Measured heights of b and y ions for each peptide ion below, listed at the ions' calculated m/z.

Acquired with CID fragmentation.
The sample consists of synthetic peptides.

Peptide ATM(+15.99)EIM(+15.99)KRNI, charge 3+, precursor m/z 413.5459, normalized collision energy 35
132.102 ... 1 <y1+>
173.092 ... 87 <b2+>
246.145 ... 4 <y2+>
265.674 ... 6 <y4++>
320.127 ... 8 <b3+>
339.192 ... 16 <y5++>
395.734 ... 105 <y6++>
402.246 ... 14 <y3+>
419.196 ... 3 <b7++>
449.170 ... 9 <b4+>
460.255 ... 145 <y7++>
530.341 ... 4 <y4+>
533.773 ... 999 <y8++>
554.268 ... 61 <b9++>
562.254 ... 9 <b5+>
584.297 ... 250 <y9++>
677.376 ... 4 <y5+>
709.290 ... 1 <b6+>
790.460 ... 1 <y6+>

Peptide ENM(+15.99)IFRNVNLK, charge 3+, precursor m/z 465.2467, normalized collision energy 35
147.113 ... 15 <y1+>
237.158 ... 5 <y4++>
244.093 ... 15 <b2+>
260.197 ... 26 <y2+>
294.179 ... 11 <y5++>
372.230 ... 660 <y6++>
374.240 ... 412 <y3+>
391.128 ... 16 <b3+>
404.195 ... 13 <b6++>
473.308 ... 99 <y4+>
502.306 ... 999 <y8++>
504.212 ... 18 <b4+>
510.750 ... 9 <b8++>
567.772 ... 31 <b9++>
575.824 ... 380 <y9++>
587.351 ... 238 <y5+>
624.314 ... 21 <b10++>
651.281 ... 5 <b5+>
743.452 ... 1 <y6+>
921.425 ... 1 <b7+>
1003.605 ... 1 <y8+>
1020.493 ... 1 <b8+>

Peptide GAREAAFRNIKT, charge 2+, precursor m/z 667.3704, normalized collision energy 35
248.160 ... 7 <y2+>
285.167 ... 27 <b3+>
352.180 ... 1 <b7++>
361.245 ... 2 <y3+>
414.210 ... 26 <b4+>
425.251 ... 3 <y7++>
430.230 ... 42 <b8++>
475.287 ... 10 <y4+>
485.247 ... 10 <b5+>
487.252 ... 64 <b9++>
525.291 ... 6 <y9++>
543.794 ... 47 <b10++>
556.284 ... 16 <b6+>
603.341 ... 16 <y10++>
607.841 ... 999 <b11++>
631.389 ... 30 <y5+>
703.352 ... 26 <b7+>
778.457 ... 8 <y6+>
849.494 ... 16 <y7+>
859.453 ... 23 <b8+>
920.531 ... 37 <y8+>
973.496 ... 2 <b9+>
1049.574 ... 43 <y9+>
1086.580 ... 4 <b10+>
1214.675 ... 1 <b11+>

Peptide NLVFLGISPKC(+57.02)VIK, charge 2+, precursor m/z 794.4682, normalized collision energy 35
228.134 ... 34 <b2+>
260.197 ... 32 <y2+>
327.203 ... 235 <b3+>
359.265 ... 35 <y3+>
416.241 ... 25 <y7++>
474.271 ... 168 <b4+>
501.294 ... 71 <y9++>
519.296 ... 77 <y4+>
535.324 ... 50 <b10++>
557.836 ... 123 <y10++>
587.355 ... 125 <b5+>
615.339 ... 99 <b11++>
631.370 ... 263 <y11++>
644.377 ... 134 <b6+>
647.391 ... 80 <y5+>
680.905 ... 334 <y12++>
721.415 ... 68 <b13++>
737.447 ... 121 <y13++>
744.444 ... 414 <y6+>
757.461 ... 213 <b7+>
831.476 ... 621 <y7+>
844.493 ... 97 <b8+>
941.545 ... 37 <b9+>
944.560 ... 240 <y8+>
1001.581 ... 999 <y9+>
1069.641 ... 36 <b10+>
1114.665 ... 485 <y10+>
1229.671 ... 69 <b11+>
1261.734 ... 488 <y11+>
1328.740 ... 150 <b12+>
1360.802 ... 78 <y12+>
1441.824 ... 209 <b13+>

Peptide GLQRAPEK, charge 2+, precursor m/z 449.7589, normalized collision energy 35
147.113 ... 220 <y1+>
171.113 ... 47 <b2+>
222.626 ... 22 <y4++>
228.140 ... 53 <b4++>
276.155 ... 298 <y2+>
299.171 ... 99 <b3+>
312.185 ... 102 <b6++>
364.706 ... 344 <y6++>
373.208 ... 594 <y3+>
376.706 ... 327 <b7++>
421.248 ... 624 <y7++>
444.245 ... 546 <y4+>
455.272 ... 171 <b4+>
526.310 ... 621 <b5+>
600.346 ... 391 <y5+>
623.362 ... 404 <b6+>
728.405 ... 344 <y6+>
752.405 ... 999 <b7+>

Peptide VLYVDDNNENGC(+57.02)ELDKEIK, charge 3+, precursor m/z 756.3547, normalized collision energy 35
213.160 ... 4 <b2+>
259.171 ... 1 <y4++>
260.197 ... 5 <y2+>
373.226 ... 1 <y6++>
376.223 ... 29 <b3+>
389.239 ... 1 <y3+>
437.748 ... 1 <y7++>
475.292 ... 12 <b4+>
517.334 ... 6 <y4+>
546.274 ... 1 <y9++>
590.318 ... 5 <b5+>
603.295 ... 5 <y10++>
632.361 ... 2 <y5+>
667.816 ... 6 <y11++>
705.345 ... 3 <b6+>
724.838 ... 9 <y12++>
745.445 ... 3 <y6+>
781.859 ... 29 <y13++>
819.388 ... 1 <b7+>
839.373 ... 53 <y14++>
874.488 ... 2 <y7+>
896.886 ... 350 <y15++>
933.431 ... 1 <b8+>
946.421 ... 304 <y16++>
1004.434 ... 10 <b17++>
1027.952 ... 999 <y17++>
1034.519 ... 1 <y8+>
1062.474 ... 1 <b9+>
1084.494 ... 35 <y18++>
1091.540 ... 1 <y9+>
1176.517 ... 1 <b10+>
1205.583 ... 1 <y10+>
1233.538 ... 1 <b11+>
1393.569 ... 1 <b12+>
1448.669 ... 1 <y12+>
1522.611 ... 1 <b13+>

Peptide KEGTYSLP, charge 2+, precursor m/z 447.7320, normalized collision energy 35
229.155 ... 37 <y2+>
258.145 ... 6 <b2+>
290.142 ... 6 <b5++>
315.166 ... 6 <b3+>
316.187 ... 26 <y3+>
390.200 ... 103 <b7++>
416.214 ... 32 <b4+>
479.250 ... 7 <y4+>
579.277 ... 26 <b5+>
580.298 ... 26 <y5+>
637.319 ... 6 <y6+>
666.309 ... 73 <b6+>
766.362 ... 11 <y7+>
779.393 ... 999 <b7+>

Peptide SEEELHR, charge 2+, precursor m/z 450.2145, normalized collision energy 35
175.119 ... 189 <y1+>
217.082 ... 358 <b2+>
277.656 ... 7 <y4++>
312.178 ... 348 <y2+>
342.177 ... 241 <y5++>
346.124 ... 132 <b3+>
363.159 ... 14 <b6++>
406.698 ... 205 <y6++>
425.262 ... 308 <y3+>
475.167 ... 86 <b4+>
554.305 ... 420 <y4+>
588.251 ... 50 <b5+>
683.347 ... 999 <y5+>
725.310 ... 180 <b6+>
812.390 ... 4 <y6+>

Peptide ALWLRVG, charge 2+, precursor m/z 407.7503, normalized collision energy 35
175.108 ... 29 <y2+>
185.128 ... 262 <b2+>
315.690 ... 612 <y5++>
320.700 ... 13 <b5++>
331.209 ... 104 <y3+>
370.234 ... 150 <b6++>
371.208 ... 149 <b3+>
372.232 ... 57 <y6++>
444.293 ... 260 <y4+>
484.292 ... 60 <b4+>
630.372 ... 999 <y5+>
640.393 ... 73 <b5+>
739.461 ... 6 <b6+>
743.456 ... 3 <y6+>

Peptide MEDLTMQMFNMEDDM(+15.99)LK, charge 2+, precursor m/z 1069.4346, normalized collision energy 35
376.117 ... 109 <b3+>
407.232 ... 54 <y3+>
489.201 ... 68 <b4+>
506.210 ... 9 <y8++>
522.259 ... 129 <y4+>
590.249 ... 176 <b5+>
637.286 ... 235 <y5+>
645.264 ... 51 <y10++>
709.293 ... 26 <y11++>
721.290 ... 154 <b6+>
766.329 ... 335 <y6+>
774.814 ... 52 <y12++>
825.338 ... 54 <y13++>
849.348 ... 247 <b7+>
881.880 ... 67 <y14++>
897.369 ... 375 <y7+>
939.393 ... 54 <y15++>
980.389 ... 350 <b8+>
1003.914 ... 26 <y16++>
1011.412 ... 838 <y8+>
1127.457 ... 270 <b9+>
1158.481 ... 999 <y9+>
1241.500 ... 175 <b10+>
1289.521 ... 896 <y10+>
1372.540 ... 181 <b11+>
1417.580 ... 666 <y11+>
1501.583 ... 156 <b12+>
1548.620 ... 455 <y12+>
1616.610 ... 87 <b13+>
1649.668 ... 257 <y13+>
1731.637 ... 29 <b14+>
1762.752 ... 24 <y14+>
1877.779 ... 9 <y15+>
1878.672 ... 53 <b15+>
1991.756 ... 69 <b16+>

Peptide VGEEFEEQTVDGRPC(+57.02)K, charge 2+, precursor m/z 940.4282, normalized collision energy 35
307.143 ... 6 <y2+>
404.196 ... 97 <y3+>
415.182 ... 22 <b4+>
560.297 ... 45 <y4+>
595.285 ... 39 <y10++>
617.319 ... 999 <y5+>
691.293 ... 59 <b6+>
732.346 ... 988 <y6+>
733.341 ... 238 <y12++>
738.834 ... 32 <b13++>
797.862 ... 123 <y13++>
820.336 ... 52 <b7+>
831.414 ... 256 <y7+>
862.383 ... 51 <y14++>
932.462 ... 284 <y8+>
948.395 ... 51 <b8+>
1049.442 ... 104 <b9+>
1060.520 ... 138 <y9+>
1148.511 ... 119 <b10+>
1189.563 ... 115 <y10+>
1263.538 ... 418 <b11+>
1318.606 ... 69 <y11+>
1320.559 ... 17 <b12+>
1465.674 ... 67 <y12+>
1476.660 ... 185 <b13+>
1573.713 ... 8 <b14+>
1733.744 ... 9 <b15+>